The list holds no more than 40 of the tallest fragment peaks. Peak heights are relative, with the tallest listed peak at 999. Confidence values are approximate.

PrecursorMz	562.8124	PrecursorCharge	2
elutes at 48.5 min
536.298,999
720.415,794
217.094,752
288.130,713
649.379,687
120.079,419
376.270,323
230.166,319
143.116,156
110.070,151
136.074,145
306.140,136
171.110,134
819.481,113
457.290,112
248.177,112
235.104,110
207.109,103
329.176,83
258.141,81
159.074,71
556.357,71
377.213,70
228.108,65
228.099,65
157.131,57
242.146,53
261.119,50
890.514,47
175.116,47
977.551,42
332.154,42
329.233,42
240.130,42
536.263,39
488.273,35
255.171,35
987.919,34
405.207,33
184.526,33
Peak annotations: 120.079 -> immonium F; 143.116 -> internal-AV-CO; 159.074 -> internal-SA; 171.110 -> internal-AV; 207.109 -> a2; 217.094 -> b2-H2O; 230.166 -> tag ion; 235.104 -> b2; 240.130 -> internal-SAV-H2O; 242.146 -> internal-AVA; 258.141 -> internal-SAV; 288.130 -> b3-H2O; 306.140 -> b3; 329.176 -> internal-SAVA; 376.270 -> y1; 377.213 -> a4; 405.207 -> b4; 536.298 -> y2; 649.379 -> y3; 720.415 -> y4; 819.481 -> y5; 890.514 -> y6; 977.551 -> y7
Best candidate: FSAVALC[+57.0215]K[+229.1629]
P(correct): 99%
Mods: carbamidomethylation on C7 and a TMT 6/10/11-plex tag on K8
Formula: C48[13C]4H86N11[15N]O13S
Intensity explained: 85%
Organism: Mus musculus
Order taken from the database: none

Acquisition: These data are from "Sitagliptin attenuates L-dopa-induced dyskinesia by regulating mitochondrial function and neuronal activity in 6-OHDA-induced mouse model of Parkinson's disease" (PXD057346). Sample origin: Mus musculus. Sample details: run type: fraction series; material: striatum; mixed conditions: vehicle + L-dopa and sitagliptin + L-dopa; fraction: fraction 03. The digest was prepared with trypsin. Spectra were acquired by HCD fragmentation; the instrument was Orbitrap Exploris 240.